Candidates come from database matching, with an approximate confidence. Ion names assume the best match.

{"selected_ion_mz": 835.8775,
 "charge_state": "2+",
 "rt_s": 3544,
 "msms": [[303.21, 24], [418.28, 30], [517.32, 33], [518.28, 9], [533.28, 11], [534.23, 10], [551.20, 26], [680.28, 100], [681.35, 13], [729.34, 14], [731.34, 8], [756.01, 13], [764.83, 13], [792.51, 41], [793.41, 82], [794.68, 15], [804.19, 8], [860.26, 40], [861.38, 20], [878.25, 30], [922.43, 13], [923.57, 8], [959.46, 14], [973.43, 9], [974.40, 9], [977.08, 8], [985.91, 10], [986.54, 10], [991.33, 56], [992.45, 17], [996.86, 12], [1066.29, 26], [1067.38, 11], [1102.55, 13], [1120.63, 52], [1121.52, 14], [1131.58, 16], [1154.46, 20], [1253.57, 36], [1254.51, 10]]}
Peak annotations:
303.21 y2
418.28 y3
517.32 y4
518.28 y4 isotope
533.28 b4-H2O
551.20 b4
680.28 y5
681.35 y5 isotope
731.34 b6-H2O
793.41 y6
860.26 b7-H2O
861.38 b7-H2O isotope
878.25 b7
922.43 y7
923.57 y7 isotope
973.43 b8-H2O
991.33 b8
992.45 b8 isotope
1102.55 y9-H2O
1120.63 y9
1121.52 y9 isotope
1154.46 b9
1253.57 b10
1254.51 b10 isotope
Hits:
* (fo)-FM(ox)NNPTEIYVDQR [80%]
Neutral mass: 1669.740 Da

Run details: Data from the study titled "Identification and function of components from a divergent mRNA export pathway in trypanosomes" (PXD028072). Origin (species): Trypanosoma cruzi Dm28c. Sample details: strain: Dm28c; treatment: pull-down bait TcSub2. The peptides result from digestion with trypsin. Acquired on LTQ Orbitrap XL ETD. The fragment scans are low resolution (about ±0.5 m/z).